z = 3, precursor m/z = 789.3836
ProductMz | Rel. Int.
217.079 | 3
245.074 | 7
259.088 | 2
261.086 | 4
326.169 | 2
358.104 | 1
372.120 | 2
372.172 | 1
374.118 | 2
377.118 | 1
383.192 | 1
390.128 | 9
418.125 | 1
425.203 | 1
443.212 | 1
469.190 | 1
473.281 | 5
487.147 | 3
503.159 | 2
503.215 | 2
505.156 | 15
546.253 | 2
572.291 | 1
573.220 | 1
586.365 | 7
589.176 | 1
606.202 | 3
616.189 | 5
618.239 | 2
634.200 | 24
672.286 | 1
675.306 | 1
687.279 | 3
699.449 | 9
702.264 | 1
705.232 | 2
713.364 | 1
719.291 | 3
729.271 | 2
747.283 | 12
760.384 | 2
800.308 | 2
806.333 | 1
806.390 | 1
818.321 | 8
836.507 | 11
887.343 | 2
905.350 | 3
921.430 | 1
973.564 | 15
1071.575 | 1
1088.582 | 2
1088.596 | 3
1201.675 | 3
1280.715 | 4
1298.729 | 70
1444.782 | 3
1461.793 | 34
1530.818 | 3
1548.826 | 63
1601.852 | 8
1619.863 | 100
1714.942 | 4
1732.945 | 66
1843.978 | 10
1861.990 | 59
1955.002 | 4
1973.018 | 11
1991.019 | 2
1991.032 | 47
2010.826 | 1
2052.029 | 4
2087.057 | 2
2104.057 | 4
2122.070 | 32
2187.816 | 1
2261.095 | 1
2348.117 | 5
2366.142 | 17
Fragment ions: 217.079: a2; 245.074: b2; 326.169: internal-PLD; 358.104: b3-H2O; 443.212: internal-EELA; 473.281: y4; 487.147: b4-H2O; 503.215: internal-MEEL; 505.156: b4; 586.365: y5; 606.202: a5; 616.189: b5-H2O; 634.200: b5; 699.449: y6; 719.291: a6; 729.271: b6-H2O; 747.283: b6; 800.308: b7-H2O; 818.321: b7; 836.507: y7; 887.343: b8-H2O; 905.350: b8; 973.564: y8; 1071.575: y9-NH3; 1088.596: y9; 1201.675: y10; 1280.715: y11-H2O; 1298.729: y11; 1461.793: y12; 1530.818: y13-H2O; 1548.826: y13; 1601.852: y14-H2O; 1619.863: y14; 1714.942: y15-H2O; 1732.945: y15; 1843.978: y16-H2O; 1861.990: y16; 1973.018: y17-H2O; 1991.032: y17; 2104.057: y18-H2O; 2122.070: y18; 2366.142: precursor
Best match: DEMEELASYPLDHHLIQLGR
Estimated confidence: 99%
Mods: none
Precursor mass error: -3.5 ppm
Intensity explained: 90%
Backbone bonds with an ion: 15 of 19
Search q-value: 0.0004
From protein: Collagen alpha-5(VI) chain (Col6a5, A6H584)
Order not fixed by the main ion series: D1-E2, Q17-R20

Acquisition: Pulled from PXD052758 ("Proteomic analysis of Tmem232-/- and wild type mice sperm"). Species sampled: Mus musculus. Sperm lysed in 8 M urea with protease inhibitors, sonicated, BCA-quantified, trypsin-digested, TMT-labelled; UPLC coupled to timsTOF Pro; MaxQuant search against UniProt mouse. Conditions of this sample: material: sperm from caudal epididymis; time: 8 weeks old; multiplexed genotypes: Tmem232 knockout and wild type. The proteins were cleaved with trypsin. For these measurements the instrument was timsTOF Pro. The peak lists were processed by MaxQuant, which moves fragments of known charge to their 1+ m/z.